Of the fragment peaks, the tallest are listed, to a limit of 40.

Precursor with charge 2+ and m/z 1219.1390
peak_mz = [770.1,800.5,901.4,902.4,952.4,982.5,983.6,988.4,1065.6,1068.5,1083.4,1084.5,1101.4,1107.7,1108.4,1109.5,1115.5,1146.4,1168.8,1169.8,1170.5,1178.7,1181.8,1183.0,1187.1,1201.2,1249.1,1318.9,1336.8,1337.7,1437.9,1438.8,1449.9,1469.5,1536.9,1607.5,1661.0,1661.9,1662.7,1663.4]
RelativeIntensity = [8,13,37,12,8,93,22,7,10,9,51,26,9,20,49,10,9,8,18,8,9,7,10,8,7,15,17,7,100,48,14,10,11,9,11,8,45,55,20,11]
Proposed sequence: (pyro)-QFIADNQTSLPASVPLQSTLPAR (0.90)
Protein match: Uridine 5'-monophosphate synthase (KP509_27G060200, A0A8T2RIA9) | Position in protein: 190-212 | Protein's organism: Ceratopteris richardii
Matched peaks: 800.5 = b7, 901.4 = b8, 902.4 = b8 13C, 982.5 = y9, 983.6 = y9 13C, 988.4 = b9, 1083.4 = b10-18, 1101.4 = b10, 1168.8 = y11, 1169.8 = y11 13C, 1318.9 = y13-18, 1336.8 = y13, 1337.7 = y13 13C, 1437.9 = b14-18, 1449.9 = y14, 1536.9 = y15

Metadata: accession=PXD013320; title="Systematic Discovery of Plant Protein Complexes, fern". Organism: Ceratopteris richardii. Experimental condition: run type: fraction series; material: frond extract; extract: native extract, size exclusion chromatography. Digestion was done with trypsin. The experiment used Orbitrap Fusion as its mass spectrometer. MS2 resolution: low (0.5 m/z tolerance).